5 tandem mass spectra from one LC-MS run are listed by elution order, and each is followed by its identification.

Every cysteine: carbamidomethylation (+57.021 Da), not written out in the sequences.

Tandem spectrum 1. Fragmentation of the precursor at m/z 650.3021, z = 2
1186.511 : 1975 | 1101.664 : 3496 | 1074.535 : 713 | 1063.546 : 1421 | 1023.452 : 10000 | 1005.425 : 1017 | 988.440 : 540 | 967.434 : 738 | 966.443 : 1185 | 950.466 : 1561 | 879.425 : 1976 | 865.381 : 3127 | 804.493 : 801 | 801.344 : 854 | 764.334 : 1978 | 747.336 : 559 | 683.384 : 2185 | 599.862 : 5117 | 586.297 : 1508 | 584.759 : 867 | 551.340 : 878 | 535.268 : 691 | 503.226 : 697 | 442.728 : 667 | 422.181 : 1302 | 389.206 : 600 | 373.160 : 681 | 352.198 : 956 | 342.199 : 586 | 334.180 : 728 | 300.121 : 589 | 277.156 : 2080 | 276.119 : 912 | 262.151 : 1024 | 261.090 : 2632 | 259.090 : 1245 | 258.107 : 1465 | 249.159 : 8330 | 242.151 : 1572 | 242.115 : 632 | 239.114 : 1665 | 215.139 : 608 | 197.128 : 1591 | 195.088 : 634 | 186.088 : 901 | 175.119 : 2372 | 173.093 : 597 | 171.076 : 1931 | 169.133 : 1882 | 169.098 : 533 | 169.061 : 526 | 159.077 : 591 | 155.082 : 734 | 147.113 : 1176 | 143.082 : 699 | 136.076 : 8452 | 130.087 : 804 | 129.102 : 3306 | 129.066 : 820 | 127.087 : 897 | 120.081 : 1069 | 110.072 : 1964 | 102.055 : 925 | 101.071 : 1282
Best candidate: IYGTTDNLCSR (firm)
Chemical formula: C53H86N16O20S | Theoretical neutral mass: 1298.5925 Da | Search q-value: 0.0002
Assigned peaks: 136.076 = imm(Y), 159.077 = int. GT, 175.119 = y(1), 249.159 = a(2), 262.151 = y(2), 277.156 = b(2), 334.180 = b(3), 422.181 = y(3), 503.226 = y(9)-H2O²⁺, 535.268 = y(4), 584.759 = y(10)-H2O²⁺, 747.336 = b(7)-H2O, 764.334 = y(6), 865.381 = y(7), 966.443 = y(8), 1023.452 = y(9), 1186.511 = y(10)

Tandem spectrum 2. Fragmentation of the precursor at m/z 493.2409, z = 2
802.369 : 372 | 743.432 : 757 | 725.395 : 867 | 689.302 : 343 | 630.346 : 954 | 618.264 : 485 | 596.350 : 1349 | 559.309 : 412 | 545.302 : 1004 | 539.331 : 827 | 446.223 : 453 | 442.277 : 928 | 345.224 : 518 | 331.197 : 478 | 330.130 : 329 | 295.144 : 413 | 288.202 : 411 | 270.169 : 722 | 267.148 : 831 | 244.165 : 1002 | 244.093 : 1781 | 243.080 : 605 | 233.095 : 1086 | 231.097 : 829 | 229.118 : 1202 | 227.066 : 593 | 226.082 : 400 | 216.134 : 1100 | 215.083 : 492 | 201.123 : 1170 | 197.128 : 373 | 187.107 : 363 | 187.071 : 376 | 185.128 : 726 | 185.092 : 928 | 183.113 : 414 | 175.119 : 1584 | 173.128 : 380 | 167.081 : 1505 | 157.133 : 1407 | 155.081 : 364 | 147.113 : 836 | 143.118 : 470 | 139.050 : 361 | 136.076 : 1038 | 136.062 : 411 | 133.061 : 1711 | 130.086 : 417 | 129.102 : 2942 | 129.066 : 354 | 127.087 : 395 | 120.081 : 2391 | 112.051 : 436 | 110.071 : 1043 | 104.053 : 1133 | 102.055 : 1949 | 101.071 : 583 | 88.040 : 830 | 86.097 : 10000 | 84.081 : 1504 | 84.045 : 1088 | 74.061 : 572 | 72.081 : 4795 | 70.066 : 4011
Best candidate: EMEGPPGLR (firm)
Chemical formula: C41H68N12O14S | Theoretical neutral mass: 984.4699 Da | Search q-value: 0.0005
Assigned peaks: 70.066 = imm(P), 84.045 = imm(E-H2O), 86.097 = imm(L/I), 102.055 = a(1), 104.053 = imm(M), 175.119 = y(1), 233.095 = a(2), 243.080 = b(2)-H2O, 270.169 = y(5)²⁺, 288.202 = y(2), 345.224 = y(3), 442.277 = y(4), 539.331 = y(5), 596.350 = y(6), 725.395 = y(7)

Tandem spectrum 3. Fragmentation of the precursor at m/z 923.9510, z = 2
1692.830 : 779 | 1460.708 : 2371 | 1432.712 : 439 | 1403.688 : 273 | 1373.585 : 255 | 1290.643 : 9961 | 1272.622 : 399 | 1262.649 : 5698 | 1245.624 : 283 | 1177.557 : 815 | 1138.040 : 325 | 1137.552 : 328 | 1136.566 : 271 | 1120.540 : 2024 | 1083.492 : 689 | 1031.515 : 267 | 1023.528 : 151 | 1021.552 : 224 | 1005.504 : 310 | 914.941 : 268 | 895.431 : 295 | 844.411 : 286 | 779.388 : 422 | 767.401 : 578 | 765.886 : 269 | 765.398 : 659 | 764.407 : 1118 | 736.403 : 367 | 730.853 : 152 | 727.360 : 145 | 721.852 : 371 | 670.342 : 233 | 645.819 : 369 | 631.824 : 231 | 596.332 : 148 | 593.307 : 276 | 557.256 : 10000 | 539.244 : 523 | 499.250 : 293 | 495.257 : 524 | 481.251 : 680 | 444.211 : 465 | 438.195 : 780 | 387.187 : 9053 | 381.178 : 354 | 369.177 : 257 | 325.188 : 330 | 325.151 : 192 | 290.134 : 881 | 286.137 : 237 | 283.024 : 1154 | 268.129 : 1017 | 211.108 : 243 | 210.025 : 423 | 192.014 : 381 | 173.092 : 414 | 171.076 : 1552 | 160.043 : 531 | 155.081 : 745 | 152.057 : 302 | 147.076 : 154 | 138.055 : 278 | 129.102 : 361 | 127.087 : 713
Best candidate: EPKDSLGDSGYASQHKK (good)
Chemical formula: C78H123N23O29 | Theoretical neutral mass: 1845.8857 Da | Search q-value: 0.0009
Assigned peaks: 129.102 = y(1)-H2O, 286.137 = int. LGD, 481.251 = int. SQHK, 539.244 = b(5)-H2O, 557.256 = b(5), 645.819 = y(12)²⁺, 670.342 = b(6), 727.360 = b(7), 914.941 = p-H2O²⁺, 1005.504 = y(9), 1120.540 = y(10), 1177.557 = y(11), 1272.622 = y(12)-H2O, 1290.643 = y(12)

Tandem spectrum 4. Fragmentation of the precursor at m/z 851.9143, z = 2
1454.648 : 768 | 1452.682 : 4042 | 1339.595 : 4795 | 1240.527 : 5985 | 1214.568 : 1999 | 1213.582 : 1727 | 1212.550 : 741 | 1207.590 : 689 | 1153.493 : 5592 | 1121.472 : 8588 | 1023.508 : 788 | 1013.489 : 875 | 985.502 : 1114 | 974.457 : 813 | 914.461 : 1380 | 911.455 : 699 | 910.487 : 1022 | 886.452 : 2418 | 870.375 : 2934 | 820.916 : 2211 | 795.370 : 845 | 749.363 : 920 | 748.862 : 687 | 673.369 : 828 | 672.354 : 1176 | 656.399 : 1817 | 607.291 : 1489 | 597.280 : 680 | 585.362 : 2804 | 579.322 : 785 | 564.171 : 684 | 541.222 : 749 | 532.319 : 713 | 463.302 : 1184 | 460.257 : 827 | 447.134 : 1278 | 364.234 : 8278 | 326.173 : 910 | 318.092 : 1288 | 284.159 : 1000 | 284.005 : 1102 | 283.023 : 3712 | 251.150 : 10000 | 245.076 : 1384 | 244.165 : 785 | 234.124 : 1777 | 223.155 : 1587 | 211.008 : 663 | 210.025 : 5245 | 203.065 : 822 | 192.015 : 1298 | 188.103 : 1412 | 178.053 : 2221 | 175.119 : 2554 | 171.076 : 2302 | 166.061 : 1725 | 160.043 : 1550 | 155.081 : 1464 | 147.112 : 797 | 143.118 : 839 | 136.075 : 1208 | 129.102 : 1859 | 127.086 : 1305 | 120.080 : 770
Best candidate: LHLVSPADSGEYVCR (firm)
Chemical formula: C73H115N21O24S | Theoretical neutral mass: 1701.8145 Da | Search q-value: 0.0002
Assigned peaks: 136.075 = imm(Y), 175.119 = y(1), 223.155 = a(2), 251.150 = b(2), 284.159 = int. VSP, 364.234 = b(3), 463.302 = b(4), 532.319 = b(5)-H2O, 597.280 = y(4), 795.370 = y(14)²⁺, 870.375 = y(7), 1153.493 = y(10), 1240.527 = y(11), 1339.595 = y(12), 1452.682 = y(13)

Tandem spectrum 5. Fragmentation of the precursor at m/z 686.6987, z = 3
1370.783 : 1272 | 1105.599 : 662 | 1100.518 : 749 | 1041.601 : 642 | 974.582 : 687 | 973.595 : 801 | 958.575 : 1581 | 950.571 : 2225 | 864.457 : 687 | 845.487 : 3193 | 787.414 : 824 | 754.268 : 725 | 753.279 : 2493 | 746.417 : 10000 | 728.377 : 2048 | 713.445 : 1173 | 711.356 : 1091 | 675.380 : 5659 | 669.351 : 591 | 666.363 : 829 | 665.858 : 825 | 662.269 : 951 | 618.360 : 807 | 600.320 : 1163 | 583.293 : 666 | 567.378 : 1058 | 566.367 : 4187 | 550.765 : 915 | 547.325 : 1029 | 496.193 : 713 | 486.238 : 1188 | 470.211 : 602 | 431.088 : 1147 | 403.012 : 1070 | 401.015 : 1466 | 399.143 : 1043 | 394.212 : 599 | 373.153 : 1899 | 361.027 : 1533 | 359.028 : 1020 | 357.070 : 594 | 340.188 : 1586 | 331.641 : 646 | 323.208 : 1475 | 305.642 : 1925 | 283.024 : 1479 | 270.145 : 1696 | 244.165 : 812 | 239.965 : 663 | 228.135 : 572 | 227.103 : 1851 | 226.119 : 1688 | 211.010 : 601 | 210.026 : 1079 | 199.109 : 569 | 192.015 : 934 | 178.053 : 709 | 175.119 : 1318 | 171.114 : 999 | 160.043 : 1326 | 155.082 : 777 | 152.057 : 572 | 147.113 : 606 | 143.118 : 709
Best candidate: VAMANIQPQM[Oxidation]LVAGATSIAR (firm)
Chemical formula: C87H152N26O27S2 | Theoretical neutral mass: 2057.0762 Da | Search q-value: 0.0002
Assigned peaks: 143.118 = a(2), 171.114 = b(2), 175.119 = y(1), 228.135 = int. VAG, 373.153 = int. PQM[Oxidation], 470.211 = b(5)-NH3, 486.238 = int. PQM[Oxidation]L, 547.325 = y(5), 583.293 = b(6)-NH3, 600.320 = b(6), 618.360 = y(6), 665.858 = y(13)²⁺, 666.363 = y(13)²⁺ isotope, 675.380 = y(7), 711.356 = b(7)-NH3, 728.377 = b(7), 746.417 = y(8), 845.487 = y(9), 958.575 = y(10), 1041.601 = y(11)-CH4SO, 1100.518 = b(10), 1105.599 = y(11)

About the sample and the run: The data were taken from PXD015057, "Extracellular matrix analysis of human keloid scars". This sample is of Homo sapiens origin. Recorded for this sample: material: dermis (de-epithelialized skin); extract: 0.5 M sodium chloride (loosely bound ECM fraction). Digested with trypsin. MS instrument: Q Exactive.